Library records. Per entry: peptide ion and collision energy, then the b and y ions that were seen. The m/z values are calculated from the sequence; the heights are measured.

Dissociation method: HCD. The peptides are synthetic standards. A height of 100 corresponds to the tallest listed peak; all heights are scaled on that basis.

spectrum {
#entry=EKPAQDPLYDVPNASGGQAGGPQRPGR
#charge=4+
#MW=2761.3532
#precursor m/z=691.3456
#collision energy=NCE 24
#  mass/charge  I(rel)  ion
1  426.235  1  b4
2  502.922  65  y16³⁺
3  535.945  4  y17³⁺
4  540.786  1  y11²⁺
5  569.297  6  y12²⁺
6  579.277  11  b10²⁺
7  612.813  12  y13²⁺
8  628.812  5  b11²⁺
9  648.332  8  y14²⁺
10  669.320  3  b6
11  705.353  11  y15²⁺
12  753.880  100  y16²⁺
13  803.414  3  y17²⁺
14  835.746  2  y25³⁺
15  860.927  6  y18²⁺
16  879.457  3  b8
17  942.459  3  y19²⁺
18  1139.540  1  b23²⁺
19  1157.547  7  b10
20  1256.616  9  b11
}

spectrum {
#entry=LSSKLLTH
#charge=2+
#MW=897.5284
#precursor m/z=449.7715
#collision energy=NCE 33
#  mass/charge  I(rel)  ion
1  156.077  100  y1
2  201.123  11  b2
3  257.124  28  y2
4  306.197  6  y5²⁺
5  349.713  14  y6²⁺
6  370.208  16  y3
7  393.229  38  y7²⁺
8  416.250  7  b4
9  483.293  22  y4
10  529.334  11  b5
11  611.388  10  y5
12  642.419  3  b6
13  698.420  21  y6
14  743.466  2  b7
15  785.452  26  y7
}

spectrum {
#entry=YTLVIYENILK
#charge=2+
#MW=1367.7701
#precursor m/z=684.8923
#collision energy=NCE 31
#  mass/charge  I(rel)  ion
1  147.113  9  y1
2  260.197  7  y2
3  265.118  29  b2
4  373.281  5  y3
5  378.202  20  b3
6  446.761  2  y7²⁺
7  477.271  16  b4
8  487.324  14  y4
9  590.355  2  b5
10  616.366  14  y5
11  779.430  59  y6
12  892.514  100  y7
13  991.582  52  y8
14  1104.666  37  y9
15  1205.714  10  y10
}

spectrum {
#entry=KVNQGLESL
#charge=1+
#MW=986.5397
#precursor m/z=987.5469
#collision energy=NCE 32
#  mass/charge  I(rel)  ion
1  219.134  9  y2
2  228.171  5  b2
3  342.214  25  b3
4  348.177  8  y3
5  470.272  34  b4
6  518.282  11  y5
7  527.294  21  b5
8  640.378  68  b6
9  646.341  23  y6
10  760.384  30  y7
11  769.420  100  b7
12  856.452  51  b8
13  859.452  7  y8
}

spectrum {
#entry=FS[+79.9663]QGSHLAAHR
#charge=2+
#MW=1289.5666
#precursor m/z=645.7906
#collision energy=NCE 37
#  mass/charge  I(rel)  ion
1  175.119  70  y1
2  312.178  24  y2
3  352.701  22  y6²⁺
4  383.215  35  y3
5  396.217  8  y7²⁺
6  424.728  18  y8²⁺
7  454.252  95  y4
8  567.336  100  y5
9  704.395  45  y6
10  791.427  23  y7
11  848.449  64  y8
}

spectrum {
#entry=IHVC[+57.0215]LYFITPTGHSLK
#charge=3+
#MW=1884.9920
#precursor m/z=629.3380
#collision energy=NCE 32
#  mass/charge  I(rel)  ion
1  147.113  14  y1
2  251.150  20  b2
3  347.229  4  y3
4  350.219  9  b3
5  370.208  31  y7²⁺
6  393.702  4  b6²⁺
7  420.732  8  y8²⁺
8  510.249  15  b4
9  541.309  13  y5
10  574.302  5  b9²⁺
11  623.333  35  b5
12  632.340  3  y11²⁺
13  642.357  18  y6
14  739.410  100  y7
15  786.397  52  b6
16  840.457  38  y8
17  933.465  62  b7
18  953.541  10  y9
19  1046.549  11  b8
20  1100.610  9  y10
}

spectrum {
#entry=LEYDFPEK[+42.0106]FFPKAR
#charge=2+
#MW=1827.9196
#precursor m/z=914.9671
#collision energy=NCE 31
#  mass/charge  I(rel)  ion
1  175.119  8  y1
2  243.134  39  b2
3  246.156  4  y2
4  406.197  3  b3
5  468.277  2  y7²⁺
6  471.304  29  y4
7  521.224  11  b4
8  532.798  2  y8²⁺
9  581.324  35  y9²⁺
10  618.372  16  y5
11  654.859  15  y10²⁺
12  668.293  1  b5
13  712.372  1  y11²⁺
14  765.441  19  y6
15  793.904  5  y12²⁺
16  935.546  14  y7
17  1064.589  10  y8
18  1161.641  100  y9
19  1308.710  13  y10
20  1423.737  11  y11
21  1586.800  6  y12
}

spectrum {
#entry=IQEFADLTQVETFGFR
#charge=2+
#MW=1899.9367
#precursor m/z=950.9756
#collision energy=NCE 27
#  mass/charge  I(rel)  ion
1  175.119  9  y1
2  242.150  90  b2
3  322.187  5  y2
4  371.193  68  b3
5  379.209  30  y3
6  518.261  15  b4
7  526.277  18  y4
8  589.298  10  b5
9  599.317  1  y10²⁺
10  627.325  34  y5
11  704.325  23  b6
12  756.367  55  y6
13  817.409  11  b7
14  830.404  2  y14²⁺
15  855.436  46  y7
16  894.434  4  y15²⁺
17  918.457  6  b8
18  983.495  50  y8
19  1046.515  5  b9
20  1084.542  100  y9
21  1145.584  6  b10
22  1197.626  36  y10
23  1274.626  2  b11
24  1312.653  62  y11
25  1383.690  53  y12
26  1530.759  35  y13
27  1659.801  45  y14
}

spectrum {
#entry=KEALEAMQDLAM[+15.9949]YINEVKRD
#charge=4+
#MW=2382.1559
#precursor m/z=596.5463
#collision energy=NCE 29
#  mass/charge  I(rel)  ion
1  134.045  30  y1
2  258.145  4  b2
3  259.158  1  y4²⁺
4  286.158  1  b5²⁺
5  290.146  7  y2
6  321.676  5  b6²⁺
7  329.182  7  b3
8  380.701  3  y6²⁺
9  387.197  5  b7²⁺
10  395.197  2  y9³⁺
11  418.241  6  y3
12  418.876  8  y10³⁺
13  437.243  6  y7²⁺
14  442.266  10  b4
15  451.226  4  b8²⁺
16  456.571  8  y11³⁺
17  508.740  11  b9²⁺
18  517.309  6  y4
19  518.775  23  y8²⁺
20  537.600  3  y13³⁺
21  565.282  3  b10²⁺
22  571.309  29  b5
23  581.280  5  y14³⁺
24  592.292  45  y9²⁺
25  627.811  100  y10²⁺
26  642.346  100  b6
27  646.352  4  y5
28  684.353  37  y11²⁺
29  741.867  86  y12²⁺
30  760.395  21  y6
31  773.386  37  b7
32  805.896  42  y13²⁺
33  871.416  7  y14²⁺
34  873.479  13  y7
35  901.445  5  b8
36  906.935  2  y15²⁺
37  1016.472  21  b9
38  1036.542  10  y8
39  1129.556  2  b10
40  1183.578  2  y9
}